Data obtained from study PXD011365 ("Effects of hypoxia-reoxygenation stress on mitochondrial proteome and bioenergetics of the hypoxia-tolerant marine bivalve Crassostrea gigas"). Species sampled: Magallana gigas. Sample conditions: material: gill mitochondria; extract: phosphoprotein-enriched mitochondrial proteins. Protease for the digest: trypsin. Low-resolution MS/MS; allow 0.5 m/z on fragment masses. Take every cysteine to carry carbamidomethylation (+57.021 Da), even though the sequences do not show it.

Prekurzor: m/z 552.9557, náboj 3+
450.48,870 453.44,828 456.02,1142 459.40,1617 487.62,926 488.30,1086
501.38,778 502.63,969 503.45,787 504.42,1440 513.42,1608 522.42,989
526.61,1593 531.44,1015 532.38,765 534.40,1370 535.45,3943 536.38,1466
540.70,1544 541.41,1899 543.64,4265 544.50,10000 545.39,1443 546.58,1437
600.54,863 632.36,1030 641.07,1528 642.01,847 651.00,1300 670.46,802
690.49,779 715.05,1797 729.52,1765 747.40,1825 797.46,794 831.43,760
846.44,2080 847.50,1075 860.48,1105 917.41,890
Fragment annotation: 456.02 b9++, 504.42 y4 or b10-H2O++, 513.42 b10++, 541.41 b5, 632.36 y5, 651.00 y12++, 715.05 y13++, 747.40 y6, 797.46 b8, 860.48 y7
Possible sequences:
1) VEKPSQGALDQTVER (prob. 99%)
PTMs: none; Formula: C69H117N21O26; Precursor mass error: -1.6 ppm; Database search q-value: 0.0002; Residues the ladder does not order: V1-E2, P4-S5, Q6-A8, Q11-R15